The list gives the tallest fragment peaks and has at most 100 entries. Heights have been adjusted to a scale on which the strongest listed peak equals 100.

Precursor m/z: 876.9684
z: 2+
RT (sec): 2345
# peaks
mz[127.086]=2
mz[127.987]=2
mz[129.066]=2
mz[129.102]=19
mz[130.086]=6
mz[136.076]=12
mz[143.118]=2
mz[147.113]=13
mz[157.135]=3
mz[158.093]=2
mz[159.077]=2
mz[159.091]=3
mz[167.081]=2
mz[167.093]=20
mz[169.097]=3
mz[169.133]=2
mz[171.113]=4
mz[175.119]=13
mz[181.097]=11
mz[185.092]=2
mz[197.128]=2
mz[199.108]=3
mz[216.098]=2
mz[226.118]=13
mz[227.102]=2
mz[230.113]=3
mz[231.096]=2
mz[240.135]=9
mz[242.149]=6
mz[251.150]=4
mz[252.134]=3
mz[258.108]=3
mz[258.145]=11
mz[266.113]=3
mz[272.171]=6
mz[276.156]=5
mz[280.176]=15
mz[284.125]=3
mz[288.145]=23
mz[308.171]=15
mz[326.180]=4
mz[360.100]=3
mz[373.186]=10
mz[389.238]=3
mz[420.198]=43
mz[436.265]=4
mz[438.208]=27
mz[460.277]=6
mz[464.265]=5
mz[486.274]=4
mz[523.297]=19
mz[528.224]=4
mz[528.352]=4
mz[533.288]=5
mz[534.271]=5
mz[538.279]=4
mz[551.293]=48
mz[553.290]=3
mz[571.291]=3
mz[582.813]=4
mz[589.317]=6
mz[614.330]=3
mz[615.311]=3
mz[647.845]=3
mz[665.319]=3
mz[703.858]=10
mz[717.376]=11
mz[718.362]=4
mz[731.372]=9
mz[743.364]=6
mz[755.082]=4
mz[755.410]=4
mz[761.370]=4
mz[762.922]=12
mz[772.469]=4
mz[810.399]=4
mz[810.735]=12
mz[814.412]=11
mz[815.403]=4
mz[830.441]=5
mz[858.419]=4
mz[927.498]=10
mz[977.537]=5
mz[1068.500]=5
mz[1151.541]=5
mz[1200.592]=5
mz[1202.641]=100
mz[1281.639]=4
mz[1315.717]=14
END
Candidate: DKH(cam)IPQFLQEALEK, 70%; alternatively something unlisted, 30%
Peak annotations:
y1: 147.113
y2: 276.156
y3: 389.238
y4: 460.277
y5: 589.317
y6: 717.376
y8: 977.537
y9²⁺: 553.290
y10: 1202.641
y11: 1315.717
y12²⁺: 755.410
b3: 438.208
b4: 551.293
b9²⁺: 582.813
y1-H2O: 129.102
y1-NH3: 130.086
y2-H2O: 258.145
b2-H2O: 226.118
b2-NH3: 227.102
b3-H2O: 420.198
b4-H2O: 533.288
b4-NH3: 534.271
a4: 523.297
internal-QE-CO: 230.113
internal-LQ: 242.149
internal-QE: 258.108
internal-H(cam)I-CO: 280.176
internal-H(cam)I: 308.171
internal-PQF: 373.186
internal-KH(cam)I: 436.265
internal-IPQF: 486.274
internal-PQFLQ: 614.330

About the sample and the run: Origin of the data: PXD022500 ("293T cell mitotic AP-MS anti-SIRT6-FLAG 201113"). The sample derives from Homo sapiens. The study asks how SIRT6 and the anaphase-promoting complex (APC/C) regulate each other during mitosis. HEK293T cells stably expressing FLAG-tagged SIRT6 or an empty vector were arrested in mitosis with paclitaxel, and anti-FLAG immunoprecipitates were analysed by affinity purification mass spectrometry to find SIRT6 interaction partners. Sample details: strain: HEK293T; material: cells; treatment: paclitaxel (mitotic arrest); time: mitosis; medium: DMEM with 10% fetal bovine serum; extract: anti-FLAG immunoprecipitation, in-gel digest. Enzyme used for proteolysis: trypsin. MS2 spectra: HCD, acquired on Q Exactive HF.